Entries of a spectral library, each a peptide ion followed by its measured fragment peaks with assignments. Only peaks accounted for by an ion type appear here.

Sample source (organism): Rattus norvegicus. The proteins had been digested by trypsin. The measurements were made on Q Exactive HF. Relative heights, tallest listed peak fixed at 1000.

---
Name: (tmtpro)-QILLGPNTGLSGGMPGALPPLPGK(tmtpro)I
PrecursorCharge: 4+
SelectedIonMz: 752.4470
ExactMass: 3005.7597
peaks:
  155.0815: 82  # internal GP
  183.1491: 29  # internal LP-CO
  195.1127: 29  # internal PP
  211.1440: 23  # internal LP
  226.1186: 148  # internal PGA
  308.1968: 110  # internal LPP
  339.2026: 46  # internal PGAL
  370.1721: 20  # internal GPNT
  433.2728: 67  # b1
  546.3571: 134  # b2
  564.4039: 30  # y2
  587.3834: 62  # internal PGK(tmtpro)
  621.4254: 71  # y3
  659.4411: 283  # b3
  718.4782: 669  # y4
  772.5251: 427  # b4
  829.5477: 354  # b5
  894.5723: 30  # internal PPLPGK(tmtpro)
  928.6146: 129  # y6
  1025.6677: 1000  # y7
  1040.6415: 51  # b7
  1123.6792: 69  # b8-H2O
  1141.6895: 108  # b8
  1180.6993: 113  # b9-H2O
  1198.7112: 82  # b9
  1293.7792: 33  # b10-H2O
  1311.7957: 54  # b10
  1398.8260: 22  # b11
  1494.8550: 83  # b13-H2O
  1512.8700: 59  # b13
  1625.8993: 25  # b14-H2O
  1643.9115: 44  # b14
Match confidence: very strong

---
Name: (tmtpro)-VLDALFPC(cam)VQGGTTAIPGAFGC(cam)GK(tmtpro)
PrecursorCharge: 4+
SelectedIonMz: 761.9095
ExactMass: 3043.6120
peaks:
  120.0807: 451  # immonium F
  155.0814: 108  # internal PG
  226.1185: 153  # internal PGA
  230.0956: 43  # internal PC(cam)-CO
  258.0905: 127  # internal PC(cam)
  357.1590: 83  # internal PC(cam)V
  373.1852: 66  # internal PGAF
  404.2827: 80  # b1
  451.3198: 80  # y1
  485.2175: 125  # internal PC(cam)VQ
  508.3413: 312  # y2
  517.3669: 45  # b2
  632.3937: 229  # b3
  668.3719: 208  # y3
  703.4310: 519  # b4
  725.3932: 392  # y4
  788.5201: 70  # a5
  816.5148: 863  # b5
  872.4614: 174  # y5
  935.5884: 101  # a6
  943.5071: 30  # y6
  963.5832: 853  # b6
  1000.5207: 83  # y7
  1097.5732: 1000  # y8
  1220.6664: 37  # b8
  1319.7358: 52  # b9
  1504.8145: 39  # b11
Match confidence: very strong

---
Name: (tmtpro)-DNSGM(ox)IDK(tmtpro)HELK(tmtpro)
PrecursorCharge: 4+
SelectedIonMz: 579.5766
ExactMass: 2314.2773
peaks:
  110.0711: 959  # immonium H
  305.2143: 478  # whole tag
  420.2413: 216  # b1
  451.3197: 861  # y1
  564.4036: 1000  # y2
  603.3057: 181  # b3-H2O
  678.3367: 658  # b4
  693.4465: 796  # y3
  761.3751: 331  # b5-CH4SO
  825.3718: 306  # b5
  830.5053: 639  # y4
  989.4865: 422  # b7-CH4SO
  1262.8070: 486  # y5
  1377.8351: 430  # y6
  1421.7896: 865  # b8-CH4SO
  1485.7863: 349  # b8
  1490.9196: 238  # y7
  1558.8462: 194  # b9-CH4SO
  1751.8872: 204  # b10
Match confidence: very strong